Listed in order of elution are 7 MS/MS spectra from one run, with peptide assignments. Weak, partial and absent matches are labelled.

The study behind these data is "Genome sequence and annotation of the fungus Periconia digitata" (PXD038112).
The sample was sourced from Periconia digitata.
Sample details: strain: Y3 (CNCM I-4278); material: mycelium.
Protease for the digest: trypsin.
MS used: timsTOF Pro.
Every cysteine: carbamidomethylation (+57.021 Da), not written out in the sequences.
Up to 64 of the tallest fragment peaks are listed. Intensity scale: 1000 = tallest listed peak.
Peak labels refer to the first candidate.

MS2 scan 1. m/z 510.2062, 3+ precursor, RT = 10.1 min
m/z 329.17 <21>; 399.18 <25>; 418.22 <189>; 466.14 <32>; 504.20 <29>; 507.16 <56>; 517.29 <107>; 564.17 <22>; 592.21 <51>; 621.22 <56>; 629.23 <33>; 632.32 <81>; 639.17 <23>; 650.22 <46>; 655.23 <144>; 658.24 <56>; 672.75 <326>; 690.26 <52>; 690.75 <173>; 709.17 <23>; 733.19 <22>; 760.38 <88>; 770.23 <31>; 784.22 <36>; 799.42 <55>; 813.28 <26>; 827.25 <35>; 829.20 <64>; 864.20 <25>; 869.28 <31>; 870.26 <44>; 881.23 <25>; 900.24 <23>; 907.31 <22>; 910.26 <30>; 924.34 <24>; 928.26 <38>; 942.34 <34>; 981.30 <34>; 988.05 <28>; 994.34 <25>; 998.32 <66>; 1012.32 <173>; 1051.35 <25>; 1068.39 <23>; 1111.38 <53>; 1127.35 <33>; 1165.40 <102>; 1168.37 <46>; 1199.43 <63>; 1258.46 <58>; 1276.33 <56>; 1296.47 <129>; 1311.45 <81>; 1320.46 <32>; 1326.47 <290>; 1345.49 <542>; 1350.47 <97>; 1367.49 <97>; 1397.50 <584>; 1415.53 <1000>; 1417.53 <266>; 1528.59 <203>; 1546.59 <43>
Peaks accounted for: 418.22 y4, 517.29 y5, 632.32 y6, 760.38 y7, 942.34 y8, 629.23 y12^2, 672.75 y13^2, 1415.53 y14, 1012.32 b10, 1111.38 b11, 1311.45 b13, 924.34 y8-H2O, 1068.39 y10-H2O, 592.21 y11-NH3^2, 1326.47 y13-H2O, 1397.50 y14-H2O, 1165.40 b12-NH3, 504.20 prec-H2O^3
Sequence: IASGNGSEQDVAEAK + an iron(III) ion in place of three protons (+52.911 Da) (site open) - good, 90%

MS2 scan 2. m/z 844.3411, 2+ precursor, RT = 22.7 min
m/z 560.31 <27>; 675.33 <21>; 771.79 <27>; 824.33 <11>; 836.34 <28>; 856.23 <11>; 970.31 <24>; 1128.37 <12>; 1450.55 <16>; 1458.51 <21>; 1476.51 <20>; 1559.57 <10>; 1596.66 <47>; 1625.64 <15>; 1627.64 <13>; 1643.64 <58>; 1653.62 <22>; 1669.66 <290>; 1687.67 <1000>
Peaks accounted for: 560.31 y5, 675.33 y6, 1128.37 b9, 1458.51 y12-NH3, 1687.67 prec
Sequence: VIEECDTIDGIQDK plus an iron(III) ion in place of three protons (+52.911 Da), site not determined - tentative, 40%

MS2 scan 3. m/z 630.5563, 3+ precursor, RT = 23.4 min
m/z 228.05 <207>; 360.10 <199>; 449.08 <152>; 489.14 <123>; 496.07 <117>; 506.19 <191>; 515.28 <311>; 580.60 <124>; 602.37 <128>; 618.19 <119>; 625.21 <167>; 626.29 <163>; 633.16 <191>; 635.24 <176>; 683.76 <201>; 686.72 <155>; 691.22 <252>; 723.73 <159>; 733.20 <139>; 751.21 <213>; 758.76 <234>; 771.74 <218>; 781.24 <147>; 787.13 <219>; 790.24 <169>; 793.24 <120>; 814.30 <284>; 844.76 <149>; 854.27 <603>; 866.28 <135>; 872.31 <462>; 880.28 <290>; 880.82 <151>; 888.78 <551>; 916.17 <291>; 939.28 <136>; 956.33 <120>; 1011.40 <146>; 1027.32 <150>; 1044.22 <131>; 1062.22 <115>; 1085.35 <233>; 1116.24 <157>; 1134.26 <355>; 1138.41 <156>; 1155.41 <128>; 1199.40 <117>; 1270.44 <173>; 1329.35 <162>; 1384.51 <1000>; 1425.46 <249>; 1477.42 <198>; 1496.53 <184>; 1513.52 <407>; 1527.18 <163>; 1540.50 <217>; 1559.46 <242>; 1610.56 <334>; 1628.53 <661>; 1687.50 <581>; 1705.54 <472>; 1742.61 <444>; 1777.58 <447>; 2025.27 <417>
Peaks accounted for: 880.28 y7, 1062.22 y8, 1705.54 y14, 515.28 b5, 1742.61 b15, 360.10 y3-H2O, 489.14 y4-H2O, 1044.22 y8-H2O, 1559.46 y13-H2O, 1687.50 y14-H2O, 1610.56 b14-NH3
Sequence: IAQTTLEAEEEDEDDE with an iron(III) ion in place of three protons (+52.911 Da); the site is not settled - tentative, 40%

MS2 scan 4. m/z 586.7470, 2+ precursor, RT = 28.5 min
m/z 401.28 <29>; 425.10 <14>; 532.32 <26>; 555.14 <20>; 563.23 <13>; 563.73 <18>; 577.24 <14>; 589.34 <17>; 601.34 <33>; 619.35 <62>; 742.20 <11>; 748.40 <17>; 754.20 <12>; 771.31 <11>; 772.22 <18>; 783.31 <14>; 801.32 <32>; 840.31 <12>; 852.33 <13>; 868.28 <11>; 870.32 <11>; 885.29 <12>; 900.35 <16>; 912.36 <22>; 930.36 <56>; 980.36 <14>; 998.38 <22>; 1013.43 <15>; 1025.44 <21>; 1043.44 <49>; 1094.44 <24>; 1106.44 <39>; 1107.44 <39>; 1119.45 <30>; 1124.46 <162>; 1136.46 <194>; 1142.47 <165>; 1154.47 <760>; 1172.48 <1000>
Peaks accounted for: 401.28 y3, 532.32 y4, 619.35 y5, 748.40 y6, 930.36 y7, 1043.44 y8, 425.10 b3, 772.22 b6, 885.29 b7, 998.38 b8, 601.34 y5-H2O, 912.36 y7-H2O, 1025.44 y8-H2O, 754.20 b6-H2O, 980.36 b8-H2O, 1172.48 prec
Sequence: ELEESMLLR with an iron(III) ion in place of three protons (+52.911 Da); the site is not settled - tentative, 40%

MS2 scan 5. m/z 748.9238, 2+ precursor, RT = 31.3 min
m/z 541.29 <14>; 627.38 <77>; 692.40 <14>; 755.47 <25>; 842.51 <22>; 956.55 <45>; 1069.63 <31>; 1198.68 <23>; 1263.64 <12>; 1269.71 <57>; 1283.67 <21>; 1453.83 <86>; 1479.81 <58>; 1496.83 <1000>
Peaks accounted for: 627.38 y5, 755.47 y6, 842.51 y7, 956.55 y8, 1069.63 y9, 1198.68 y10, 1269.71 y11, 541.29 b5, 1496.83 prec
Sequence: [+43.0058]-AIAELNSKPILER - good, 85%

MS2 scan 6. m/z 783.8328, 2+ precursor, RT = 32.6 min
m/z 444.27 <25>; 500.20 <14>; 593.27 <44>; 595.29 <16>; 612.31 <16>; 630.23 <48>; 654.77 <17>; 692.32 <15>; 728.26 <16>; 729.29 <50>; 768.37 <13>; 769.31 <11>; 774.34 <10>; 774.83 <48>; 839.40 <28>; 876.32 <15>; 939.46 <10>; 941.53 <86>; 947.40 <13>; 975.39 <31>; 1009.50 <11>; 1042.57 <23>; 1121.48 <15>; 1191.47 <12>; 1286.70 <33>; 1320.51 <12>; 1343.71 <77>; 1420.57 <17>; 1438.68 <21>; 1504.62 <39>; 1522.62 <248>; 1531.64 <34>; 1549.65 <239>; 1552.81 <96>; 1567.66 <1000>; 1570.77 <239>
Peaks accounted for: 593.27 y5, 839.40 y7, 728.26 b6, 1420.57 b12, 774.83 prec-H2O^2
Sequence: LFADEVFVSEETK plus an iron(III) ion in place of three protons (+52.911 Da), site not determined - speculative, 30%

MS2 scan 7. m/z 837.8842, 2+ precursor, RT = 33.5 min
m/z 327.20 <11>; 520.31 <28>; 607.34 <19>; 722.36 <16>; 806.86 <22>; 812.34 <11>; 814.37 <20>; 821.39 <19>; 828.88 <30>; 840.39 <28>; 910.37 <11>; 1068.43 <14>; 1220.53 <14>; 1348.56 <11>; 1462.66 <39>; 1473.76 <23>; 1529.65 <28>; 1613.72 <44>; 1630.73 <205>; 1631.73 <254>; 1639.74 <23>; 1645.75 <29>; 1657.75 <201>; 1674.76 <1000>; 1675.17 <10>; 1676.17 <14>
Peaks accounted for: 520.31 y4, 607.34 y5, 1348.56 y11, 327.20 b3, 1068.43 b9, 828.88 prec-H2O^2, 1674.76 prec
Sequence: NVIEPTFVDSPLYK + an iron(III) ion in place of three protons (+52.911 Da) (site open) - tentative, 40%